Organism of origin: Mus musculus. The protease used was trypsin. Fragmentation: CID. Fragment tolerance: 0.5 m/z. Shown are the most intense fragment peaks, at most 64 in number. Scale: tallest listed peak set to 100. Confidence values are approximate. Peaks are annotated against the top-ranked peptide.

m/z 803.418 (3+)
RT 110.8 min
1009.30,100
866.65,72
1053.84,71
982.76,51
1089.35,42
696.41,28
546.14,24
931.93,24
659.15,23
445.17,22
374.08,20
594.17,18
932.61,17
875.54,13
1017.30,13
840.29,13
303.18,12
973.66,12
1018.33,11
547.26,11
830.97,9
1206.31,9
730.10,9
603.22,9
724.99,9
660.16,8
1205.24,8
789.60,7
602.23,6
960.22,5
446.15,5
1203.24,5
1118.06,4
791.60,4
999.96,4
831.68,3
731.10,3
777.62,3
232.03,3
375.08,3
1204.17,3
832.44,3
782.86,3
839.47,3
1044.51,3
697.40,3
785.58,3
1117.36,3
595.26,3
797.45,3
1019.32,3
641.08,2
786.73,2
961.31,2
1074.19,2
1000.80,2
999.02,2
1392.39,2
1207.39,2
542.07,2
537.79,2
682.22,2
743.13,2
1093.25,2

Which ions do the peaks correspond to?
1009.30,b17-H2O++
866.65,b14-H2O++
1053.84,b18++
982.76,b16++
1089.35,b19++
696.41,b10++
546.14,y6+
931.93,b15++
659.15,y7+
445.17,y5+
374.08,y4+
875.54,b14++
1017.30,y11+
840.29,b13++
303.18,y3+
973.66,b16-H2O++
1018.33,y11+ isotope
547.26,y6+ isotope
830.97,b13-H2O++
730.10,y8+
603.22,b9++
724.99,b11++
660.16,y7+ isotope
602.23,y12++
960.22,y10+
446.15,y5+ isotope
731.10,y8+ isotope
232.03,y2+
375.08,y4+ isotope
1044.51,b18-H2O++
1117.36,b20++
797.45,precursor-H2O+++
961.31,y10+ isotope
542.07,b3+

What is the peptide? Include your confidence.
[+229.1629]-AQINSFDSLWGETALTAAAGR (high, 99%)

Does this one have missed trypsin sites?
Missed sites: 0.

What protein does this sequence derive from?
Protein TANC2 (Tanc2, A2A690), residues 1024 to 1044.

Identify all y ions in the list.
y2, y3, y4, y5, y6, y7, y8, y10, y11 and y12.

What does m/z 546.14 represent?
Peak at m/z 546.14, assigned y6+: the last 6 residues (TAAAGR), charge 1+.